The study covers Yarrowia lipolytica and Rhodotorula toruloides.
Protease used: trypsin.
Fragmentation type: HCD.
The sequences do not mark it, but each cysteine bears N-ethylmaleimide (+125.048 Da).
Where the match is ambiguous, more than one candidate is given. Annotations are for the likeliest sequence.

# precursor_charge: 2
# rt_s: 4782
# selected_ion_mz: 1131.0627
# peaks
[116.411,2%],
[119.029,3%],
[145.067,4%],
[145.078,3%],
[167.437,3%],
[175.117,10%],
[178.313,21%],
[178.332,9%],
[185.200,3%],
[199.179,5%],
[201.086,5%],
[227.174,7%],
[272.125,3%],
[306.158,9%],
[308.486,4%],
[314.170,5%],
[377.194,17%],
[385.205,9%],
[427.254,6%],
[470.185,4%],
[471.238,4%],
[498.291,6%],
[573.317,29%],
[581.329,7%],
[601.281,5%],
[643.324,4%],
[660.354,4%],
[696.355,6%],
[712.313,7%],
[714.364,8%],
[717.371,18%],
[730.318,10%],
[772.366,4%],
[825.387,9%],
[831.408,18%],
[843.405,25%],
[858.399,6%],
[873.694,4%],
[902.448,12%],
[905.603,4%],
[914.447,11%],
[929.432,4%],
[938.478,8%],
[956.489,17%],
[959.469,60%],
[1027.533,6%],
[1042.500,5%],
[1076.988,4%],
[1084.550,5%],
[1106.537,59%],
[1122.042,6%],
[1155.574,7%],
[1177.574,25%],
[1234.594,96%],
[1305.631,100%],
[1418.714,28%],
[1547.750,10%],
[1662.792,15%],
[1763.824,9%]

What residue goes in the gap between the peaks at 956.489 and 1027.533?
The match is alanine (A): gap 71.044, residue mass 71.037.

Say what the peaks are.
175.117: y1+, 199.179: a2+, 201.086: int. AE, 227.174: b2+, 272.125: int. AEA, 306.158: y2+, 314.170: int. LAE, 377.194: y3+, 385.205: int. LAEA, 427.254: b4+, 498.291: b5+, 573.317: y5+, 581.329: b6-H2O+, 643.324: y6-NH3+, 660.354: y6+, 696.355: b7-H2O+, 714.364: b7+, 717.371: y7+, 825.387: b8-H2O+, 831.408: y8+, 843.405: b8+, 902.448: y9+, 938.478: b9-H2O+, 956.489: b9+, 959.469: y10+, 1027.533: b10+, 1084.550: b11+, 1106.537: y11+, 1122.042: precursor-H2O++, 1155.574: b12+, 1177.574: y12+, 1234.594: y13+, 1305.631: y14+, 1418.714: y15+, 1547.750: y16+, 1662.792: y17+, 1763.824: y18+

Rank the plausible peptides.
ILAEATDEIAGAFGANGSPVAMR [near certain]